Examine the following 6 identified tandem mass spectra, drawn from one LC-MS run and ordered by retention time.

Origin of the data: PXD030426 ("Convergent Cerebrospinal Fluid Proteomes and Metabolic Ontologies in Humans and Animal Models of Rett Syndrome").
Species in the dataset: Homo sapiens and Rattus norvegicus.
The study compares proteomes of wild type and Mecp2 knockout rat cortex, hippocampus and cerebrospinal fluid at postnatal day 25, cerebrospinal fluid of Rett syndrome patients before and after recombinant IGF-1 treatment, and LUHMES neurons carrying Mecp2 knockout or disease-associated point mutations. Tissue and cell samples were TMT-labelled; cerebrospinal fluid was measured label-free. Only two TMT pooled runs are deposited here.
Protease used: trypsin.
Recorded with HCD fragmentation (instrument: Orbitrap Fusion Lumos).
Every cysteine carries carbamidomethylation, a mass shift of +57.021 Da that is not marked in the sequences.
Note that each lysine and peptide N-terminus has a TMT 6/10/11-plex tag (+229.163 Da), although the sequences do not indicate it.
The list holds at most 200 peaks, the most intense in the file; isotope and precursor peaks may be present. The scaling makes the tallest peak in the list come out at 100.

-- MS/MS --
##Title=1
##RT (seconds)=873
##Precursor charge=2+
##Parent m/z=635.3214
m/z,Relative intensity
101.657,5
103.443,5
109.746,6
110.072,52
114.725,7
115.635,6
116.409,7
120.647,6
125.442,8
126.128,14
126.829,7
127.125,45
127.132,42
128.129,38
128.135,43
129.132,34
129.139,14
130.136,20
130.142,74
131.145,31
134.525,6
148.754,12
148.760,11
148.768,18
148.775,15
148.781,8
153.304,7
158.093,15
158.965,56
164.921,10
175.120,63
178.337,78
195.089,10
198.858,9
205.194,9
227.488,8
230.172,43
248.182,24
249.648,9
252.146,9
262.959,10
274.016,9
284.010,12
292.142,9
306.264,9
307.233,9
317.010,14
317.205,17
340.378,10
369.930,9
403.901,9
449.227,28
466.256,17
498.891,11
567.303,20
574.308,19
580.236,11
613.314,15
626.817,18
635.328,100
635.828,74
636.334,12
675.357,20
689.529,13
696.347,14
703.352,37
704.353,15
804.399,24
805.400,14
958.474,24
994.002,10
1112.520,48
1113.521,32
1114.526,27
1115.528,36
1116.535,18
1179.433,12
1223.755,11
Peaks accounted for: 110.072 (Imm-H); 126.128 (reporter); 127.125 (reporter); 127.132 (reporter); 128.129 (reporter); 128.135 (reporter); 129.132 (reporter); 129.139 (reporter); 130.136 (reporter); 130.142 (reporter); 131.145 (reporter); 158.093 (y(1)-NH3); 175.120 (y(1)); 230.172 (tag ion); 292.142 (int. PGH); 317.205 (b(1)); 449.227 (y(4)-NH3); 466.256 (y(4)); 567.303 (y(5)); 574.308 (b(3)); 626.817 (precursor-NH3++); 635.328 (precursor++); 635.828 (precursor++ iso1); 636.334 (precursor++ iso2); 675.357 (a(4)); 696.347 (y(6)); 703.352 (b(4)); 704.353 (b(4) iso1); 804.399 (b(5)); 805.400 (b(5) iso1); 958.474 (b(7))
Candidate: SQEETPGHR
Confidence: near certain, 99%
Backbone bonds with an ion: 6 of 8; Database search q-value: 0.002; Measured neutral mass: 1268.628 Da; Stretches of unproven order: Q2-E3, P6-G7

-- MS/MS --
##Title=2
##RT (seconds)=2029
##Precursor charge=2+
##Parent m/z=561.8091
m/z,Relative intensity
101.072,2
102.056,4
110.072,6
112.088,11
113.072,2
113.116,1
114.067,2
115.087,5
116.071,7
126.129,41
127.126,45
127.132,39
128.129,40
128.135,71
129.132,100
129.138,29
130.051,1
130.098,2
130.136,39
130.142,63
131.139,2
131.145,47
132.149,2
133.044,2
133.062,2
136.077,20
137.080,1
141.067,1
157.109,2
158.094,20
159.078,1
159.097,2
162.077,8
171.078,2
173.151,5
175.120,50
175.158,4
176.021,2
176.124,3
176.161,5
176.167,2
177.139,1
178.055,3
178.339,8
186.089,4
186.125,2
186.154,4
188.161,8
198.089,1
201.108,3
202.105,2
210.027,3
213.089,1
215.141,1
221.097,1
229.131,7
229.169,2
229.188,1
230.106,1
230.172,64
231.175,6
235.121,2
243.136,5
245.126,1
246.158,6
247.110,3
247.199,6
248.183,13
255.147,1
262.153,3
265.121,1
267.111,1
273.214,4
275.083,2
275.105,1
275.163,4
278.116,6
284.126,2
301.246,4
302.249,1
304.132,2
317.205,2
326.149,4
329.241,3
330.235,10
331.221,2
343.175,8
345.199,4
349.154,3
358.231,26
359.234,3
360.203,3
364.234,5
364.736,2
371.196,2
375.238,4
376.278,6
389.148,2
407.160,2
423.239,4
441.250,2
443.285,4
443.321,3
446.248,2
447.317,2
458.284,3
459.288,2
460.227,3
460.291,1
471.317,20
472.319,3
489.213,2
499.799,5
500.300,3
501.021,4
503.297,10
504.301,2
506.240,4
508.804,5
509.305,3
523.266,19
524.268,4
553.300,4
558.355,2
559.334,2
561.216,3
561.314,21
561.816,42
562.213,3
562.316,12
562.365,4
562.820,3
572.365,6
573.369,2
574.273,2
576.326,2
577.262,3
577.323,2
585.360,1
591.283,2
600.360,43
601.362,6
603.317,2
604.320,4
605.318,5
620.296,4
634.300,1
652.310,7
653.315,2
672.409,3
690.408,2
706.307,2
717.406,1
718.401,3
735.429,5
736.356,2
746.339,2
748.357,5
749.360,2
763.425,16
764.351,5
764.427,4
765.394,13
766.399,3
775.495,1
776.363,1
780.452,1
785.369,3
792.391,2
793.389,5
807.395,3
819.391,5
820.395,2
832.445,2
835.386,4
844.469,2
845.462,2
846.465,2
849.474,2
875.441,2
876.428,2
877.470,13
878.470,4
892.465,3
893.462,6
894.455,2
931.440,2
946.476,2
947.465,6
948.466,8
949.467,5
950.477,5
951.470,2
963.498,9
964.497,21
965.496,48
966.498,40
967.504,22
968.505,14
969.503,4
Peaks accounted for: 101.072 (Imm-Q); 102.056 (Imm-E); 112.088 (Imm-R-NH3); 126.129 (reporter); 127.126 (reporter); 127.132 (reporter); 128.129 (reporter); 128.135 (reporter); 129.132 (reporter); 129.138 (reporter); 130.136 (reporter); 130.142 (reporter); 131.139 (reporter); 131.145 (reporter); 132.149 (reporter iso1); 136.077 (Imm-Y); 137.080 (Imm-Y iso1); 157.109 (y(1)-H2O); 158.094 (y(1)-NH3); 159.097 (y(1)-NH3 iso1); 175.120 (y(1)); 176.124 (y(1) iso1); 229.131 (y(2)-NH3); 230.172 (tag ion); 231.175 (tag ion iso1); 246.158 (y(2)); 330.235 (a(1)); 343.175 (y(3)-NH3); 349.154 (int. YNA); 358.231 (b(1)); 359.234 (b(1) iso1); 360.203 (y(3)); 389.148 (int. EYN-H2O); 407.160 (int. EYN); 443.321 (a(2)); 471.317 (b(2)); 472.319 (b(2) iso1); 506.240 (y(4)-NH3); 523.266 (y(4)); 524.268 (y(4) iso1); 553.300 (precursor-NH3++); 561.816 (precursor++); 562.316 (precursor++ iso1); 562.820 (precursor++ iso2); 572.365 (a(3)); 573.369 (a(3) iso1); 600.360 (b(3)); 601.362 (b(3) iso1); 634.300 (y(5)-H2O); 652.310 (y(5)); 653.315 (y(5) iso1); 735.429 (a(4)); 763.425 (b(4)); 764.427 (b(4) iso1); 765.394 (y(6)); 766.399 (y(6) iso1); 849.474 (a(5)); 877.470 (b(5)); 878.470 (b(5) iso1)
Candidate: QLEYNAR
Confidence: near certain, 99%
Backbone bonds with an ion: 6 of 6; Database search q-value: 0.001; Measured neutral mass: 1121.604 Da; Stretches of unproven order: none

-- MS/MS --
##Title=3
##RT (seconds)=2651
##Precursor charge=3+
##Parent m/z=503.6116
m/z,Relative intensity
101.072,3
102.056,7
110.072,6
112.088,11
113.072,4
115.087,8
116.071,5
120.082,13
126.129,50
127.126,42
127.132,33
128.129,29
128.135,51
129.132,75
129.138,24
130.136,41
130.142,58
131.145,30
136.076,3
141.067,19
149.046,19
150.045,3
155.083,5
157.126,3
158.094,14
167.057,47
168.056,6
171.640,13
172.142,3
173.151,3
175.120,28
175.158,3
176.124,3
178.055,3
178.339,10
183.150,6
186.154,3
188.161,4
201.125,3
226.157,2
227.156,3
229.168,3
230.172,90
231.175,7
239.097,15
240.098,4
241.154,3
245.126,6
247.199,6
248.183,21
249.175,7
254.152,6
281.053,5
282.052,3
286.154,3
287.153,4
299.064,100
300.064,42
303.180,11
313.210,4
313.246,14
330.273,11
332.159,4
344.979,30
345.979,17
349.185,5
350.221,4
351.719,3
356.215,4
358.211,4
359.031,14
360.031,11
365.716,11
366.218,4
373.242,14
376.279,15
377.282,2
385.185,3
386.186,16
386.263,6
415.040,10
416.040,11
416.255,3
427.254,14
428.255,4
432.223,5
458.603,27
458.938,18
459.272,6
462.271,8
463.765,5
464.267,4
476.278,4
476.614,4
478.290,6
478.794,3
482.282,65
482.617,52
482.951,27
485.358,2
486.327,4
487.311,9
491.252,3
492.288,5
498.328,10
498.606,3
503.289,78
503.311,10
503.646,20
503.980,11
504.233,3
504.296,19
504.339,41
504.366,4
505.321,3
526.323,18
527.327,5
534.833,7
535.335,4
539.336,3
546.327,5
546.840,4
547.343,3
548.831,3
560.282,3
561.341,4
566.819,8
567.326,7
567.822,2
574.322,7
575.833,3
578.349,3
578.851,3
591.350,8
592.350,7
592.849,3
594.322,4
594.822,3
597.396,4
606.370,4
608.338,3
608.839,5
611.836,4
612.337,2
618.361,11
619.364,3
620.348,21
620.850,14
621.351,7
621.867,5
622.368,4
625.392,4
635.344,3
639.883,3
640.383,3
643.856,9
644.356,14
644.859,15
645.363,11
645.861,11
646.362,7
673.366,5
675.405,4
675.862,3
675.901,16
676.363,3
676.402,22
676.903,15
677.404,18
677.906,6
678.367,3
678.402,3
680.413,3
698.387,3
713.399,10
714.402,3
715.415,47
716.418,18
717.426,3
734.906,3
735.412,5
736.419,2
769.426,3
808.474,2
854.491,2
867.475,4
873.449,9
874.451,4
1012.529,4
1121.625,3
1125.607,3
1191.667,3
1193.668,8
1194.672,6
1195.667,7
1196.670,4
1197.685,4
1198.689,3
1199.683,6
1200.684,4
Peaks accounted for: 112.088 (Imm-R-NH3); 120.082 (Imm-F); 126.129 (reporter); 127.126 (reporter); 127.132 (reporter); 128.129 (reporter); 128.135 (reporter); 129.132 (reporter); 129.138 (reporter); 130.136 (reporter); 130.142 (reporter); 131.145 (reporter); 158.094 (y(1)-NH3); 175.120 (y(1)); 176.124 (y(1) iso1); 230.172 (tag ion); 231.175 (tag ion iso1); 245.126 (y(2)-NH3); 332.159 (y(3)-NH3); 349.185 (y(3)); 358.211 (y(7)++); 427.254 (y(8)-H2O++); 462.271 (y(4)); 482.282 (precursor-CH4SO+++); 482.617 (precursor-CH4SO+++ iso1); 482.951 (precursor-CH4SO+++ iso2); 491.252 (b(2)); 561.341 (y(5)); 566.819 (y(10)++); 574.322 (b(3)-CH4SO); 618.361 (y(6)); 619.364 (y(6) iso1); 698.387 (y(7)-NH3); 715.415 (y(7)); 716.418 (y(7) iso1); 717.426 (y(7) iso2); 854.491 (y(8)-NH3)
Candidate: M[+15.9949]NFRPGVLSSR
Confidence: very likely, 90%
Backbone bonds with an ion: 8 of 10; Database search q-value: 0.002; Measured neutral mass: 1507.813 Da; Stretches of unproven order: F3-R4

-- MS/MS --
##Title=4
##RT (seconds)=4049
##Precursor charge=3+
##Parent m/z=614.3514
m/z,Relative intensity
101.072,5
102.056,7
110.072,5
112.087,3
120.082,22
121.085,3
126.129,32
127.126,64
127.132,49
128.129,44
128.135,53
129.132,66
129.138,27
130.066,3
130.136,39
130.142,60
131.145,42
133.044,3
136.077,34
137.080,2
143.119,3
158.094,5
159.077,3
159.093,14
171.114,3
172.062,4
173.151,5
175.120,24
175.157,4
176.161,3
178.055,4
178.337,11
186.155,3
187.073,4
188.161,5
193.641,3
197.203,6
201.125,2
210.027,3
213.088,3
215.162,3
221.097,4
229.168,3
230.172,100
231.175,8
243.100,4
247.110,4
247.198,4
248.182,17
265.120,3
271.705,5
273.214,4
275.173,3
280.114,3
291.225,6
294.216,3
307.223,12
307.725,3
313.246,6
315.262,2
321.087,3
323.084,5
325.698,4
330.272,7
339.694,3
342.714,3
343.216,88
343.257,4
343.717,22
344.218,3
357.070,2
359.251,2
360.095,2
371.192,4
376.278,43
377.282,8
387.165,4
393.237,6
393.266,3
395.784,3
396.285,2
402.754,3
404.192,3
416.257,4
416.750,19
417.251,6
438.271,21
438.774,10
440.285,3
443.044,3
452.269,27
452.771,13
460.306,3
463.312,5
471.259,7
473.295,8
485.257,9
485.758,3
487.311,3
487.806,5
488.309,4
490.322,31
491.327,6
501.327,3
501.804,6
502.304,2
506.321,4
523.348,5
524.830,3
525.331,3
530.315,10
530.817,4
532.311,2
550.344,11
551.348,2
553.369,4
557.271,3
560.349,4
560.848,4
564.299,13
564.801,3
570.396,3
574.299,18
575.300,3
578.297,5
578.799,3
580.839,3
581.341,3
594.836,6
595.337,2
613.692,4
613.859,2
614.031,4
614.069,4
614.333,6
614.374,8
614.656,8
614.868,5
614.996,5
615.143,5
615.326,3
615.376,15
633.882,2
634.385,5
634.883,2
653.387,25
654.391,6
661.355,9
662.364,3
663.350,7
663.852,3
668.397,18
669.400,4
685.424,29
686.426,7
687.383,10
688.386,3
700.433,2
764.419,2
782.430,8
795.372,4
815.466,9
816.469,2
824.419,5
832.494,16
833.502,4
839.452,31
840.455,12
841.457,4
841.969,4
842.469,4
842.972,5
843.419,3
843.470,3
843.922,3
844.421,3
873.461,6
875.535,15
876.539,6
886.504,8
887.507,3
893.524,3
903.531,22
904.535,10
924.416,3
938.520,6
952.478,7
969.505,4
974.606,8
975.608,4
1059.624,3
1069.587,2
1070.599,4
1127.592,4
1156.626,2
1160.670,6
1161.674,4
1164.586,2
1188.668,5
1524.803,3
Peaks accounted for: 102.056 (Imm-E); 112.087 (Imm-R-NH3); 120.082 (Imm-F); 121.085 (Imm-F iso1); 126.129 (reporter); 127.126 (reporter); 127.132 (reporter); 128.129 (reporter); 128.135 (reporter); 129.132 (reporter); 129.138 (reporter); 130.136 (reporter); 130.142 (reporter); 131.145 (reporter); 136.077 (Imm-Y); 137.080 (Imm-Y iso1); 143.119 (int. AV-CO); 159.077 (int. GE-CO); 171.114 (int. AV); 187.073 (int. GE); 193.641 (b(1)++); 230.172 (tag ion); 231.175 (tag ion iso1); 343.216 (b(4)++); 343.717 (b(4)++ iso1); 344.218 (b(4)++ iso2); 359.251 (y(1)-NH3); 376.278 (y(1)); 377.282 (y(1) iso1); 416.750 (b(5)++); 417.251 (b(5)++ iso1); 440.285 (b(2)-NH3); 452.269 (b(6)++); 452.771 (b(6)++ iso1); 473.295 (y(2)-NH3); 490.322 (y(2)); 491.327 (y(2) iso1); 501.804 (b(7)++); 502.304 (b(7)++ iso1); 530.315 (b(8)++); 530.817 (b(8)++ iso1); 553.369 (b(3)-NH3); 570.396 (b(3)); 594.836 (b(9)++); 595.337 (b(9)++ iso1); 653.387 (y(3)); 654.391 (y(3) iso1); 668.397 (b(4)-NH3); 669.400 (b(4)-NH3 iso1); 685.424 (b(4)); 686.426 (b(4) iso1); 764.419 (y(4)-H2O); 782.430 (y(4)); 815.466 (b(5)-NH3); 816.469 (b(5)-NH3 iso1); 832.494 (b(5)); 833.502 (b(5) iso1); 839.452 (y(5)); 840.455 (y(5) iso1); 841.457 (y(5) iso2); 875.535 (a(6)); 876.539 (a(6) iso1); 886.504 (b(6)-NH3); 887.507 (b(6)-NH3 iso1); 903.531 (b(6)); 904.535 (b(6) iso1); 938.520 (y(6)); 1059.624 (b(8)); 1156.626 (y(8)); 1160.670 (a(9)); 1161.674 (a(9) iso1); 1188.668 (b(9))
Candidate: RALDFAVGEYNK
Confidence: near certain, 99%
Backbone bonds with an ion: 10 of 11; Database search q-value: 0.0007; Measured neutral mass: 1840.032 Da; Stretches of unproven order: A2-L3

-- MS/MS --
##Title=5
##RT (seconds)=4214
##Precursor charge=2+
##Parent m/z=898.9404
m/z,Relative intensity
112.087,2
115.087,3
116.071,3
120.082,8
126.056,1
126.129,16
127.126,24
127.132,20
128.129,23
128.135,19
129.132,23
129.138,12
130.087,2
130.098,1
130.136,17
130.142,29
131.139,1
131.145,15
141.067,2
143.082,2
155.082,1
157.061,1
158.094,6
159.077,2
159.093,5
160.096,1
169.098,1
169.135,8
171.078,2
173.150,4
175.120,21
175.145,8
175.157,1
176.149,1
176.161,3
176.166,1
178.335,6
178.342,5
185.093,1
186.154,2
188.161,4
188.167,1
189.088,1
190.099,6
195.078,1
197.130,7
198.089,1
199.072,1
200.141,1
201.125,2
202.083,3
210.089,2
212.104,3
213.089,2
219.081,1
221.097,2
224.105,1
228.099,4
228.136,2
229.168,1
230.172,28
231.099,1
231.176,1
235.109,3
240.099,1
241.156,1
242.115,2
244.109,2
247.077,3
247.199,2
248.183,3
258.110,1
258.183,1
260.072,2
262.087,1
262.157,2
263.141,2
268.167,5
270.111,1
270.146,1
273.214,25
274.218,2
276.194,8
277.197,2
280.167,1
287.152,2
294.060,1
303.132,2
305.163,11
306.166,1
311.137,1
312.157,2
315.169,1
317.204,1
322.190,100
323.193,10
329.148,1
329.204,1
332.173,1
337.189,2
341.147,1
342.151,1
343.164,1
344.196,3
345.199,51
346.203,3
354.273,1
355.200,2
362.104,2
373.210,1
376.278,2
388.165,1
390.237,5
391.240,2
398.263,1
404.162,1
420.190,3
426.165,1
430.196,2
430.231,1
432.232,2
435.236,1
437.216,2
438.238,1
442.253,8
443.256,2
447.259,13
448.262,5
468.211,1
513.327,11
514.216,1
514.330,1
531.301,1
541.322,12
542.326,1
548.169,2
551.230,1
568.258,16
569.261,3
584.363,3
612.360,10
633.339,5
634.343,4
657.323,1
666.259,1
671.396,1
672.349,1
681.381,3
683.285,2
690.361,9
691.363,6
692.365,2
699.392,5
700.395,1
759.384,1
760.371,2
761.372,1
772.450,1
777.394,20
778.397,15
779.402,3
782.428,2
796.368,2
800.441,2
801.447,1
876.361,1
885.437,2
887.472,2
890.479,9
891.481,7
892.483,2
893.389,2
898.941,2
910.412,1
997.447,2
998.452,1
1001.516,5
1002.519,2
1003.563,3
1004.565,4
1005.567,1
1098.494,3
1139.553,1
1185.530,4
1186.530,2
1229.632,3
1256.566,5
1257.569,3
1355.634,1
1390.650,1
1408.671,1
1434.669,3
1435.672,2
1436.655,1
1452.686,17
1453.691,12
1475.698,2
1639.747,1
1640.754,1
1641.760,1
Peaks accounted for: 112.087 (Imm-R-NH3); 120.082 (Imm-F); 126.129 (reporter); 127.126 (reporter); 127.132 (reporter); 128.129 (reporter); 128.135 (reporter); 129.132 (reporter); 129.138 (reporter); 130.136 (reporter); 130.142 (reporter); 131.139 (reporter); 131.145 (reporter); 141.067 (int. AS-H2O); 158.094 (y(1)-NH3); 159.077 (int. AS); 169.135 (int. PV-CO); 171.078 (int. ST-H2O); 175.120 (y(1)); 189.088 (int. ST); 197.130 (int. PV); 200.141 (int. NL-CO); 202.083 (int. SN); 219.081 (int. DM-CO); 228.136 (int. NL); 230.172 (tag ion); 231.176 (tag ion iso1); 247.077 (int. DM); 268.167 (int. PVA); 303.132 (int. TSN); 305.163 (y(2)-NH3); 306.166 (y(2)-NH3 iso1); 315.169 (int. SNL); 317.204 (a(1)); 322.190 (y(2)); 323.193 (y(2) iso1); 343.164 (int. NLD); 345.199 (b(1)); 346.203 (b(1) iso1); 355.200 (int. PVAS); 362.104 (int. DMD); 420.190 (y(3)-NH3); 430.196 (int. SNLD); 437.216 (y(3)); 442.253 (b(2)); 443.256 (b(2) iso1); 513.327 (a(3)); 514.330 (a(3) iso1); 541.322 (b(3)); 542.326 (b(3) iso1); 551.230 (y(4)-NH3); 568.258 (y(4)); 569.261 (y(4) iso1); 584.363 (a(4)); 612.360 (b(4)); 666.259 (y(5)-NH3); 671.396 (a(5)); 681.381 (b(5)-H2O); 683.285 (y(5)); 699.392 (b(5)); 700.395 (b(5) iso1); 772.450 (a(6)); 782.428 (b(6)-H2O); 796.368 (y(6)); 800.441 (b(6)); 801.447 (b(6) iso1); 887.472 (b(7)); 893.389 (y(7)-NH3); 898.941 (precursor++); 910.412 (y(7)); 997.447 (y(8)); 998.452 (y(8) iso1); 1001.516 (b(8)); 1002.519 (b(8) iso1); 1098.494 (y(9)); 1185.530 (y(10)); 1186.530 (y(10) iso1); 1229.632 (b(10)); 1256.566 (y(11)); 1257.569 (y(11) iso1); 1355.634 (y(12)); 1434.669 (y(13)-H2O); 1435.672 (y(13)-H2O iso1); 1452.686 (y(13)); 1453.691 (y(13) iso1); 1475.698 (b(12))
Candidate: DPVASTSNLDMDFR
Confidence: near certain, 99%
Backbone bonds with an ion: 13 of 13; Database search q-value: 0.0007; Measured neutral mass: 1795.866 Da; Stretches of unproven order: none

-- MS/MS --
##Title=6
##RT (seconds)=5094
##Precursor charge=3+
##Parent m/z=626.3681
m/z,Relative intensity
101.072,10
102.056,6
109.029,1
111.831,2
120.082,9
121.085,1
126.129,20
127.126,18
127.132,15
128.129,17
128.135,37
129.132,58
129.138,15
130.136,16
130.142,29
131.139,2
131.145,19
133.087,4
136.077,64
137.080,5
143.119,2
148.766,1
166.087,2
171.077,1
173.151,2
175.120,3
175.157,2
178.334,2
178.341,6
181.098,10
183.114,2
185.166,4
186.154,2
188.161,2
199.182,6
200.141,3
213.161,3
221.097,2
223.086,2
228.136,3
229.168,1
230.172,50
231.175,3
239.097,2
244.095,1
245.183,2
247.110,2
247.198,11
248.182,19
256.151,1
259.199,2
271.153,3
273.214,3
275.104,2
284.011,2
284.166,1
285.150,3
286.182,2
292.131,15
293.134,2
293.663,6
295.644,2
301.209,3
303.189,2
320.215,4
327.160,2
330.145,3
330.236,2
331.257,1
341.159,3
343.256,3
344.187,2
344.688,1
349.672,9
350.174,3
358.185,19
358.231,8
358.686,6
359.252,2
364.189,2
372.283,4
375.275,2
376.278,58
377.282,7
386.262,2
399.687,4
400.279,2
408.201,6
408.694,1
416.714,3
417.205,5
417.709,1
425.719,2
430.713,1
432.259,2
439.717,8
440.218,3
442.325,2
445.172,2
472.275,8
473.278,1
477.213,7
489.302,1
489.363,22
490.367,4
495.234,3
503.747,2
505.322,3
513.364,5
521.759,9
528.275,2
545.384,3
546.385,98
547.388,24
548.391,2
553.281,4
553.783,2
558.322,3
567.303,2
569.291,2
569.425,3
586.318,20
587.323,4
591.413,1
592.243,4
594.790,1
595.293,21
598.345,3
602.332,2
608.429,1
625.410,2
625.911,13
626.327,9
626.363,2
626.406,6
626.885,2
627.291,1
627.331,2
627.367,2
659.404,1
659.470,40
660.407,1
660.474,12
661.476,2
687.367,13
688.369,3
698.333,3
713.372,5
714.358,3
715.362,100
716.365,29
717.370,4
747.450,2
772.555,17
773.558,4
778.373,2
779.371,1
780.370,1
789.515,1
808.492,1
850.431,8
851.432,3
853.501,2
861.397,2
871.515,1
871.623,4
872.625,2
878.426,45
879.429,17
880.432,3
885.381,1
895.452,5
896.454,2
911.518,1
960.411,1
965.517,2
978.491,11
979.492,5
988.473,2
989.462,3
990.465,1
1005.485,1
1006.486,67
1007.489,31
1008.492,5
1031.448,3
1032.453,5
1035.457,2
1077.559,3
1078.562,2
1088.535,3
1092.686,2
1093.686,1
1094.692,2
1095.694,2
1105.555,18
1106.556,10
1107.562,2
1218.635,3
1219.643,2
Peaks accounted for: 101.072 (Imm-Q); 102.056 (Imm-E); 126.129 (reporter); 127.126 (reporter); 127.132 (reporter); 128.129 (reporter); 128.135 (reporter); 129.132 (reporter); 129.138 (reporter); 130.136 (reporter); 130.142 (reporter); 131.139 (reporter); 131.145 (reporter); 136.077 (Imm-Y); 137.080 (Imm-Y iso1); 185.166 (int. VL-CO); 200.141 (int. QV-CO); 213.161 (int. VL); 228.136 (int. QV); 230.172 (tag ion); 231.175 (tag ion iso1); 244.095 (int. NE); 245.183 (y(2)++); 292.131 (int. YQ); 293.134 (int. YQ iso1); 330.236 (y(4)++); 358.231 (b(1)); 359.252 (y(1)-NH3); 376.278 (y(1)); 377.282 (y(1) iso1); 472.275 (b(2)); 473.278 (b(2) iso1); 489.363 (y(2)); 490.367 (y(2) iso1); 546.385 (y(3)); 547.388 (y(3) iso1); 548.391 (y(3) iso2); 558.322 (a(3)); 569.291 (b(3)-NH3); 586.318 (b(3)); 587.323 (b(3) iso1); 659.470 (y(4)); 660.474 (y(4) iso1); 661.476 (y(4) iso2); 687.367 (a(4)); 688.369 (a(4) iso1); 698.333 (b(4)-NH3); 715.362 (b(4)); 716.365 (b(4) iso1); 717.370 (b(4) iso2); 772.555 (y(5)); 773.558 (y(5) iso1); 850.431 (a(5)); 851.432 (a(5) iso1); 861.397 (b(5)-NH3); 871.623 (y(6)); 872.625 (y(6) iso1); 878.426 (b(5)); 879.429 (b(5) iso1); 880.432 (b(5) iso2); 978.491 (a(6)); 979.492 (a(6) iso1); 988.473 (b(6)-H2O); 989.462 (b(6)-NH3); 990.465 (b(6)-NH3 iso1); 1006.486 (b(6)); 1007.489 (b(6) iso1); 1008.492 (b(6) iso2); 1077.559 (a(7)); 1078.562 (a(7) iso1); 1088.535 (b(7)-NH3); 1105.555 (b(7)); 1106.556 (b(7) iso1); 1107.562 (b(7) iso2); 1218.635 (b(8)); 1219.643 (b(8) iso1)
Candidate: QNNEYQVLLGIK
Confidence: near certain, 99%
Backbone bonds with an ion: 11 of 11; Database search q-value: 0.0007; Measured neutral mass: 1876.082 Da; Stretches of unproven order: none